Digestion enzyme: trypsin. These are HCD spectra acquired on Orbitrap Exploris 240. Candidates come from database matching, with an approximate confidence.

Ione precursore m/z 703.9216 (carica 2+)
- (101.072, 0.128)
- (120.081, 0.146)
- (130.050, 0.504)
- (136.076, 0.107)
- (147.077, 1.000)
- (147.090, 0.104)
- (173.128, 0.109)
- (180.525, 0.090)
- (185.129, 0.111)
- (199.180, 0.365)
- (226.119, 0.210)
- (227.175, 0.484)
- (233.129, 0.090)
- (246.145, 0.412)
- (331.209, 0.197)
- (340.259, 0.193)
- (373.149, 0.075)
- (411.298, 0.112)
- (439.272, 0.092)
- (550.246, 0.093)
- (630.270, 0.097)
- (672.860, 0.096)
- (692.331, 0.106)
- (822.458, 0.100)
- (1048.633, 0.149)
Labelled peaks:
| m/z | ion |
|---|---|
| 101.072 | immonium Q |
| 130.050 | y1-NH3 |
| 147.077 | y1 |
| 185.129 | internal LA |
| 199.180 | a2 |
| 226.119 | internal PQ |
| 227.175 | b2 |
| 246.145 | y2 |
| 340.259 | b3 |
| 411.298 | internal IILA |
What it could be:
#1 LIILANGGPQALVQ	fairly high
Mods: none; Calculated monoisotopic mass: 1405.8293 Da; Mass error: -0.5 ppm; Bonds covered: 4 of 13; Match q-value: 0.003; Measured neutral mass: 1405.829 Da; Cleavage: one end was not made by the enzyme; Residues the ladder does not order: L4-L12